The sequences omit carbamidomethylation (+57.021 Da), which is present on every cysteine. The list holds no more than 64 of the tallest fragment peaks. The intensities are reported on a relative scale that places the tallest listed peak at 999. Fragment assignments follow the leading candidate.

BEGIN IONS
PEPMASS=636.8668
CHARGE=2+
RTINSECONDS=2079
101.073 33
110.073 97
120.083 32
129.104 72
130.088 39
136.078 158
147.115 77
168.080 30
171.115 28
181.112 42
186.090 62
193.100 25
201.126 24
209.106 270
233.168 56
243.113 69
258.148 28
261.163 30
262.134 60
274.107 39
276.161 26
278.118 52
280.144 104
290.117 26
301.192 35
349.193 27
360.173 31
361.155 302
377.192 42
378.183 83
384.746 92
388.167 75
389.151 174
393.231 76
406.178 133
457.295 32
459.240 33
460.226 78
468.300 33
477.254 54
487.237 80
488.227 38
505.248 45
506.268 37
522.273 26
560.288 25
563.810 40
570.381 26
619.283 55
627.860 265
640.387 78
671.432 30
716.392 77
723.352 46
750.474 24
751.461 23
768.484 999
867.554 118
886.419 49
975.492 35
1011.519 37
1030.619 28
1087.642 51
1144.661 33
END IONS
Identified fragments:
147.115	y1 +K
301.192	y3 +PG
457.295	y4 +R
570.381	y5 +I
671.432	y6 +T
768.484	y7 +P
384.746	y7(2+)
867.554	y8 +V
1030.619	y9 +Y
1087.642	y10 +G
1144.661	y11 +G
186.090	b2 +QG
243.113	b3 +G
406.178	b4 +Y
505.248	b5 +V
563.810	b11(2+)
129.104	y1-H2O
130.088	y1-NH3
750.474	y7-H2O
751.461	y7-NH3
168.080	b2-H2O
388.167	b4-H2O
389.151	b4-NH3
487.237	b5-H2O
488.227	b5-NH3
101.073	a1
378.183	a4
477.254	a5
627.860	precursor-H2O(2+)
278.118	int(GGY)
468.300	int(PTIR)
136.078	immonium Y
Interpretation: QGGYVPTIRPGK [99%]
Calculated mass: 1271.6986 Da; Precursor mass error: +16.0 ppm; Bond coverage: 10 of 11; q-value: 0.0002; Source protein: Protein translocase subunit SecY (secY, A0A1D2JVC3); Position in protein: 344-355; Protein's organism: Brochothrix thermosphacta
Likely interfering peptide: SGELYYGEQAR (2+), giving b3 274.107, y5 560.288, y6 723.352, y7 886.419

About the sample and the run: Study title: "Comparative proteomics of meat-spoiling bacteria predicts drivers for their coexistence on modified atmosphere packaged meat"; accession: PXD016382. Proteolysis: trypsin. Instrument and fragmentation method: Q Exactive HF-X, HCD.